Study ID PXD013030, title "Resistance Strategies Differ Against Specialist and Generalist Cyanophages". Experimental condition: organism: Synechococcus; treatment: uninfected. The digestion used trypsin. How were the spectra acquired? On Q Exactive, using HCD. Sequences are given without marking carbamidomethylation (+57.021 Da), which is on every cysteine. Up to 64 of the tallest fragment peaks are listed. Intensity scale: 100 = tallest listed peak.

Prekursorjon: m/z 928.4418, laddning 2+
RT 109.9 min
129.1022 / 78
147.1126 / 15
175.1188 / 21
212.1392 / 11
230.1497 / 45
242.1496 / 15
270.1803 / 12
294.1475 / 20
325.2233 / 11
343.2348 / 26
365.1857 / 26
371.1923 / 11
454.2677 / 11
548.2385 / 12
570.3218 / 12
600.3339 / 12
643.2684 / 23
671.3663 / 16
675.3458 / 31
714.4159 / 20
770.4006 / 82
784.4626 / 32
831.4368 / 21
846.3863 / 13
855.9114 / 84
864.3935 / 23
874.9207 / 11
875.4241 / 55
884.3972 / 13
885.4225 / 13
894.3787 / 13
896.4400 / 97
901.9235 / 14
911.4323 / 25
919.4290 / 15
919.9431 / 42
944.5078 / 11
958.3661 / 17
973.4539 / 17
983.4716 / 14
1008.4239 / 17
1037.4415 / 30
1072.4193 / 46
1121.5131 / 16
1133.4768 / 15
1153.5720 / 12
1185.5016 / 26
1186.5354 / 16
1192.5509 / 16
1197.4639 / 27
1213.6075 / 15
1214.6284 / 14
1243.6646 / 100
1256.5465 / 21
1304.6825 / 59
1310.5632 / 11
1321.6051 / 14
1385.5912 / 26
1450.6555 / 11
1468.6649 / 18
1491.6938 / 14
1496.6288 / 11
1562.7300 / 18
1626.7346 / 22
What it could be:
#1 TKLQEAINAEDYDAM[+15.9949]K (99%)
Modifications: oxidation on M15
Mass error: +1.1 ppm
Share of listed intensity explained: 48%
Peak identities:
| m/z | ion |
|---|---|
| 129.1022 | y1-H2O |
| 147.1126 | y1 |
| 212.1392 | b2-H2O |
| 230.1497 | b2 |
| 294.1475 | y2 |
| 325.2233 | b3-H2O |
| 343.2348 | b3 |
| 365.1857 | y3 |
| 371.1923 | int. LQE |
| 454.2677 | b4-NH3 |
| 600.3339 | b5 |
| 643.2684 | y5 |
| 671.3663 | b6 |
| 784.4626 | b7 |
| 846.3863 | b15-H2O^2+ |
| 894.3787 | y8-CH4SO |
| 896.4400 | precursor-CH4SO^2+ |
| 919.4290 | precursor-H2O^2+ |
| 919.9431 | precursor-NH3^2+ |
| 958.3661 | y8 |
| 1008.4239 | y9-CH4SO |
| 1072.4193 | y9 |
| 1121.5131 | y10-CH4SO |
| 1185.5016 | y10 |
| 1192.5509 | y11-CH4SO |
| 1213.6075 | b11 |
| 1256.5465 | y11 |
| 1385.5912 | y12 |
| 1491.6938 | b13 |
| 1496.6288 | y13-NH3 |
| 1562.7300 | b14 |
| 1626.7346 | y14 |